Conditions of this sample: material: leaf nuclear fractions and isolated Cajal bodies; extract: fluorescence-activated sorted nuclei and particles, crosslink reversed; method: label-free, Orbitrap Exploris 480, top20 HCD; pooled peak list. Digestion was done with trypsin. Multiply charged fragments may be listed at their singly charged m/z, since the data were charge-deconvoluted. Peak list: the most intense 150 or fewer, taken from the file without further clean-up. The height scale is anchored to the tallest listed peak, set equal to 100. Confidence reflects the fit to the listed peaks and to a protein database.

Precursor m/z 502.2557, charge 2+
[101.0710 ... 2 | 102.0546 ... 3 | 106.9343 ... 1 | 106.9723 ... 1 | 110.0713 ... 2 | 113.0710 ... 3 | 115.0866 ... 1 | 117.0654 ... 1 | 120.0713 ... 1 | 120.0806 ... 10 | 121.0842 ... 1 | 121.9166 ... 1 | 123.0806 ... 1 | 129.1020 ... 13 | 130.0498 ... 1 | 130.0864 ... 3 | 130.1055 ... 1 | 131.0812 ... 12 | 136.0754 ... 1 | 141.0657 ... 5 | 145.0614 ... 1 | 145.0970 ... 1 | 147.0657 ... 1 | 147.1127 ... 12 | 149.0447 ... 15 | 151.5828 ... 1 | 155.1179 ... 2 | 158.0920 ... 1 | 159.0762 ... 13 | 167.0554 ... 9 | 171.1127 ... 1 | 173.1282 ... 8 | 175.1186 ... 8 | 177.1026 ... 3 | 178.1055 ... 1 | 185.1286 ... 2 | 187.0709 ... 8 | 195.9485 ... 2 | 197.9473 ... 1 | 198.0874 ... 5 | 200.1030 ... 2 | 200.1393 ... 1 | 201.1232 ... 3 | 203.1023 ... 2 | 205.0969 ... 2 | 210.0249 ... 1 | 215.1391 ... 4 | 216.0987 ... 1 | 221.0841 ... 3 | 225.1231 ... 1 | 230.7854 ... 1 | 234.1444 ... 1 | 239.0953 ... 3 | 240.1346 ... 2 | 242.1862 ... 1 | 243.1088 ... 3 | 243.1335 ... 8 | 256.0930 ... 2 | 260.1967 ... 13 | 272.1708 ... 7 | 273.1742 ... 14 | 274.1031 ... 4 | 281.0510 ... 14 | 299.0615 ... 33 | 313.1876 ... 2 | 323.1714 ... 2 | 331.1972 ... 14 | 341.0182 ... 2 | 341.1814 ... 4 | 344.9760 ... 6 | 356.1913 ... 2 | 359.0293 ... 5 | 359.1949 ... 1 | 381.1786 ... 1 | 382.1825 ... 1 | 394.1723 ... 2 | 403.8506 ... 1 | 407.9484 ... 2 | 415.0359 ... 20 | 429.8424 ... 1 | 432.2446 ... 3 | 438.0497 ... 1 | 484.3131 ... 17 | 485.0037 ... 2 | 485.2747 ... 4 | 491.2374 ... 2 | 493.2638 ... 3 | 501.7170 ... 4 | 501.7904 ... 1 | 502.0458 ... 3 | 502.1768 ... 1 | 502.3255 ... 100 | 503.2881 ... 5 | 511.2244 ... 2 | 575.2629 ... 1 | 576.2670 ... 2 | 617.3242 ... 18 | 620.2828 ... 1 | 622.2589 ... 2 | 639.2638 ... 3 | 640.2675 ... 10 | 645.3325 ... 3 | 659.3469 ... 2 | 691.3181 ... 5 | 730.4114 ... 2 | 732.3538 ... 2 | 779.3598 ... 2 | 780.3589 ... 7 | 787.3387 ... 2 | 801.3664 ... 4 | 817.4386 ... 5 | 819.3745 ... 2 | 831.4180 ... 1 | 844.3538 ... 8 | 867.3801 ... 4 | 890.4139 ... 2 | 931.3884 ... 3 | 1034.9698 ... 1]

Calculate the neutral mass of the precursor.
1002.497 Da; that is (m/z − 1.00728) times 2.

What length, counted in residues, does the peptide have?
The peptide has 10 residues.

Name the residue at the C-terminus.
The residue is lysine (K).

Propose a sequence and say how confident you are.
ADSINATPSK
Confidence in the match: near certain

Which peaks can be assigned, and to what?
617.3242 [y6] | 331.1972 [y3] | 129.1020 [y1-H2O] | 159.0762 [a2] | 147.1127 [y1] | 187.0709 [b2] | 817.4386 [y8] | 274.1031 [b3] | 485.2747 [y5-H2O] | 130.0864 [y1-NH3] | 432.2446 [y4] | 730.4114 [y7] | 256.0930 [b3-H2O] | 313.1876 [y3-H2O] | 234.1444 [y2] | 130.1055 [y1-H2O iso1]

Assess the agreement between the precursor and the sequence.
The error is -1.3 ppm, given a calculated m/z of 502.2564.

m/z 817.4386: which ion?
Assignment for m/z 817.4386: y8, i.e. the last 8 residues (SINATPSK), charge 1+.

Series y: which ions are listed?
y1, y2, y3, y4, y6, y7 and y8.